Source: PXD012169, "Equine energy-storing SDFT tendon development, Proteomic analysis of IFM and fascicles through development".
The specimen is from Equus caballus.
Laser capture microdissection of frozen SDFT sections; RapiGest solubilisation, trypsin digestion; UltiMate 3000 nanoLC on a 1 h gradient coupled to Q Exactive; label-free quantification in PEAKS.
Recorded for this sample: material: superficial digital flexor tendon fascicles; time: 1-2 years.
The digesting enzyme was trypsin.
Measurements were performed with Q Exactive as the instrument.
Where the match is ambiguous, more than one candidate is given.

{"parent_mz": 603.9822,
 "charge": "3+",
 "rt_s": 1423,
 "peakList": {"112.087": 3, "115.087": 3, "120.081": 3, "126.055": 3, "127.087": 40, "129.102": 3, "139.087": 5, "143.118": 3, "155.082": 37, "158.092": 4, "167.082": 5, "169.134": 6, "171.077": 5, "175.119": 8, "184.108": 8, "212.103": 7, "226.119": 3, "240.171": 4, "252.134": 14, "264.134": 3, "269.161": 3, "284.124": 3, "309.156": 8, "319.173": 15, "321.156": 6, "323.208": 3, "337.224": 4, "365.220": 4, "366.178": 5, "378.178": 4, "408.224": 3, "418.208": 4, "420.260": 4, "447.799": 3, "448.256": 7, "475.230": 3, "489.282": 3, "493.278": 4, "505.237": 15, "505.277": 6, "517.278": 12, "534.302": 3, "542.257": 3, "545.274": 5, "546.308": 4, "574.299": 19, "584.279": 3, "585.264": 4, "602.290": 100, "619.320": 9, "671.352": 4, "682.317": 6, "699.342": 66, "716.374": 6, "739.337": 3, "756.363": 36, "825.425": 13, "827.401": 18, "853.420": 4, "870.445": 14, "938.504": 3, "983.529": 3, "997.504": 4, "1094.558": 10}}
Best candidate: [Carbamidomethyl]-GPPGPVGPPGLAGPPGESGR - 70%
Precursor neutral mass: 1808.925 Da
Annotation: 112.087: Imm-R-NH3 | 127.087: PG-CO internal | 155.082: PG internal | 158.092: y1-NH3 | 175.119: y1 | 184.108: a2 | 212.103: b2 | 226.119: AGP internal | 252.134: PPG internal | 284.124: PGE internal | 309.156: b3 | 319.173: y3 | 365.220: PPGL internal | 366.178: b4 | 408.224: PGPVG internal | 448.256: PPGPV internal | 493.278: PPGLAG internal | 505.237: y5 | 505.277: PPGPVG internal | 584.279: y6-H2O | 585.264: y6-NH3 | 602.290: y6 | 619.320: b7 | 682.317: y7-NH3 | 699.342: y7 | 716.374: b8 | 739.337: y8-NH3 | 756.363: y8 | 827.401: y9 | 870.445: b10 | 983.529: b11 | 997.504: y11 | 1094.558: y12